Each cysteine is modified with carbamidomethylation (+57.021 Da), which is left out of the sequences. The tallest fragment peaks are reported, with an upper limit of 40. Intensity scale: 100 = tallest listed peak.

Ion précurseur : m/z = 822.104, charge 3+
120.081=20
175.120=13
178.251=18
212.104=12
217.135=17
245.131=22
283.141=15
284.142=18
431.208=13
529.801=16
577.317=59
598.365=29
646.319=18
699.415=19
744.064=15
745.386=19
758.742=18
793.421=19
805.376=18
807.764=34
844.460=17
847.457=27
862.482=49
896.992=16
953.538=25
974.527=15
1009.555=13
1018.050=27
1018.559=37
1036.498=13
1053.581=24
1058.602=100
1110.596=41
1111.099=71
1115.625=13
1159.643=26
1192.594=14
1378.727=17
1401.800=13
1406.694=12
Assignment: no confident match

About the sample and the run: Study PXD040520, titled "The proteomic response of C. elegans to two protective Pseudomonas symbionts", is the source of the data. The sample material stems from Caenorhabditis elegans. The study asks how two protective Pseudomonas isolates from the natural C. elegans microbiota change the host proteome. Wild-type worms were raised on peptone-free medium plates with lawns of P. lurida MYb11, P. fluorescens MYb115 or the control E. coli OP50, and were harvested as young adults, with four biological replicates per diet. Sample details: material: whole body; genotype: wild type; treatment: Pseudomonas lurida MYb11; time: 12 h post L4 (young adult); medium: peptone-free medium plates. For digestion, trypsin was used. For these measurements the instrument was Orbitrap Fusion Lumos and fragmentation was done by HCD.